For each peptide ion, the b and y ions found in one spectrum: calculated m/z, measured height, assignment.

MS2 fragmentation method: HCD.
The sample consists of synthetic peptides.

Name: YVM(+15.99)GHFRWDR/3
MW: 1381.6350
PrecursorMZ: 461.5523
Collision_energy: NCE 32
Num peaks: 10
175.12 49 y1
263.14 13 b2
290.15 2 y2
390.20 9 y5++
410.17 2 b3
458.73 9 y6++
476.23 6 y3
487.24 62 y7++
560.76 100 y8++
610.29 47 y9++

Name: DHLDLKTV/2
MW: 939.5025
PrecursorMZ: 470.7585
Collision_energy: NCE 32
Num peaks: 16
110.07 9 Imm-H
118.09 11 y1
219.13 40 y2
253.09 100 b2
347.23 7 y3
361.70 2 b6++
366.18 30 b3
412.22 16 b7++
413.25 5 y7++
460.31 5 y4
481.20 65 b4
575.34 4 y5
594.29 29 b5
688.42 7 y6
722.38 8 b6
823.43 3 b7

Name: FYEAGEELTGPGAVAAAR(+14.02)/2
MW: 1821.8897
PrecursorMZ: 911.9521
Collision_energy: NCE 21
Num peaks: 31
189.13 6 y1
260.17 7 y2
311.14 8 b2
331.21 8 y3
402.25 14 y4
440.18 11 b3
501.31 11 y5
511.22 10 b4
568.24 5 b5
572.35 3 y6
629.37 1 y7
692.36 11 y15++
697.28 17 b6
726.43 55 y8
756.89 15 y16++
783.45 100 y9
826.33 21 b7
838.42 1 y17++
884.49 76 y10
939.41 36 b8
997.58 30 y11
1040.46 33 b9
1097.48 18 b10
1126.62 25 y12
1255.66 8 y13
1312.69 18 y14
1322.59 4 b13
1383.72 8 y15
1421.66 5 b14
1492.70 1 b15
1563.73 1 b16

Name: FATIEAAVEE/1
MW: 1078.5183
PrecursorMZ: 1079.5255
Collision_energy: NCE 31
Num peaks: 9
219.11 37 b2
277.10 13 y2
320.16 100 b3
376.17 10 y3
433.24 27 b4
562.29 29 b5
633.32 46 b6
704.36 55 b7
803.43 11 b8

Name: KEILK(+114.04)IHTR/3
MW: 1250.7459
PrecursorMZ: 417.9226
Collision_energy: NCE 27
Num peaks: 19
175.12 22 y1
207.12 17 y3++
258.14 4 b2
263.66 9 y4++
276.17 43 y2
363.73 3 b5++
371.23 8 b3
384.73 29 y5++
413.23 100 y3
441.27 58 y6++
484.31 10 b4
488.80 10 b7++
497.81 68 y7++
526.31 75 y4
539.32 4 b8++
562.33 79 y8++
726.45 9 b5
768.45 48 y5
881.53 32 y6

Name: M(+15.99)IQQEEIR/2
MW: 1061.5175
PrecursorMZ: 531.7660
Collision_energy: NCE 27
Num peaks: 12
175.12 9 y1
261.13 27 b2
288.20 14 y2
389.19 15 b3
401.71 6 y6++
417.25 11 y3
546.29 16 y4
646.29 2 b5
674.35 41 y5
775.33 2 b6
802.41 100 y6
915.49 11 y7

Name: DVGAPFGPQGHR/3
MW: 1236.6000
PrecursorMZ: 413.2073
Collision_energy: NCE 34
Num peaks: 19
175.12 42 y1
185.10 1 y3++
215.10 44 b2
272.12 40 b3
297.66 22 y5++
312.18 6 y2
326.17 22 y6++
343.16 4 b4
369.20 24 y3
399.70 26 y7++
440.21 3 b5
448.23 98 y8++
483.75 2 y9++
497.26 8 y4
512.26 2 y10++
594.31 34 y5
651.33 100 y6
798.40 43 y7
895.45 9 y8

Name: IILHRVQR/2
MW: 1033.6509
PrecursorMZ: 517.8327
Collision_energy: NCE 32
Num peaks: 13
175.12 100 y1
227.18 37 b2
303.18 8 y2
340.26 4 b3
348.21 10 y5++
402.25 11 y3
404.75 26 y6++
461.29 21 y7++
633.42 6 b5
695.41 7 y5
732.49 4 b6
808.49 11 y6
860.55 25 b7

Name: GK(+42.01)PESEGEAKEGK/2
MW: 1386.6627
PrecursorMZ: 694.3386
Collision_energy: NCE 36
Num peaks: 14
147.11 1 y1
204.13 15 y2
228.13 52 b2
333.18 11 y3
461.27 15 y4
467.73 2 y9++
532.31 19 y5
580.78 69 y11++
661.35 5 y6
718.37 27 y7
847.42 9 y8
934.45 58 y9
1063.49 21 y10
1160.54 100 y11

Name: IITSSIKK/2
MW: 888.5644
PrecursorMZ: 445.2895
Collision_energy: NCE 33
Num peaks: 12
147.11 5 y1
227.18 15 b2
275.21 19 y2
328.22 1 b3
332.21 2 y6++
388.29 4 y3
388.75 2 y7++
475.32 6 y4
502.29 1 b5
562.36 13 y5
663.40 100 y6
776.49 23 y7